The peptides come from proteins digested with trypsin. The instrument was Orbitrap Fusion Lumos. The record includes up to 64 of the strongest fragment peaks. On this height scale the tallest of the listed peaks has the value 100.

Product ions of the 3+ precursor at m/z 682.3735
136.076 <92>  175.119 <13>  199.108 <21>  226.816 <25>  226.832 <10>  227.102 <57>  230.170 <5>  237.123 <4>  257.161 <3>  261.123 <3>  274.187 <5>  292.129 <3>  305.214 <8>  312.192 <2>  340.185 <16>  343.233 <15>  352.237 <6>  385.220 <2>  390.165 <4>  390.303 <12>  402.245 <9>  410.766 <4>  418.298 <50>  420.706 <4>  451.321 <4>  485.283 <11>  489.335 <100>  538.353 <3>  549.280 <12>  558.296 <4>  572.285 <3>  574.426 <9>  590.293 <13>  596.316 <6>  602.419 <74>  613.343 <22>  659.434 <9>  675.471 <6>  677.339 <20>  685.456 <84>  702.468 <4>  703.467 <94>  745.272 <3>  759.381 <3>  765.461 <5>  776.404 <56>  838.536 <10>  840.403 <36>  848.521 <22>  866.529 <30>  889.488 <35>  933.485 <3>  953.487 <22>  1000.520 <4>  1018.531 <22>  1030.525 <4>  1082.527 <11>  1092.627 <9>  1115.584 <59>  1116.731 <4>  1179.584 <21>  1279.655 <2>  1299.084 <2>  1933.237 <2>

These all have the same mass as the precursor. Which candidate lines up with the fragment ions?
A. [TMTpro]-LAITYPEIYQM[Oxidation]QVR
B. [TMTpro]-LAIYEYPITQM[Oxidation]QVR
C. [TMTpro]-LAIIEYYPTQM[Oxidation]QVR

Candidate A, [TMTpro]-LAITYPEIYQM[Oxidation]QVR.

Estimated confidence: 99%
Fragment annotation: 136.076 = immonium Y, 175.119 = y1, 199.108 = internal PE-CO, 227.102 = internal PE, 257.161 = y2-NH3, 261.123 = internal YP, 274.187 = y2, 292.129 = internal YQ, 305.214 = intact tag, 340.185 = internal PEI, 385.220 = y3-NH3, 390.165 = internal YPE, 390.303 = a1, 402.245 = y3, 418.298 = b1, 420.706 = y6^2+, 485.283 = y4-CH4SO, 489.335 = b2, 549.280 = y4, 558.296 = y9-CH4SO^2+, 574.426 = a3, 590.293 = y9^2+, 602.419 = b3, 613.343 = y5-CH4SO, 675.471 = a4, 677.339 = y5, 685.456 = b4-H2O, 703.467 = b4, 776.404 = y6-CH4SO, 838.536 = a5, 840.403 = y6, 848.521 = b5-H2O, 866.529 = b5, 889.488 = y7-CH4SO, 953.487 = y7, 1018.531 = y8-CH4SO, 1082.527 = y8, 1092.627 = b7, 1115.584 = y9-CH4SO, 1179.584 = y9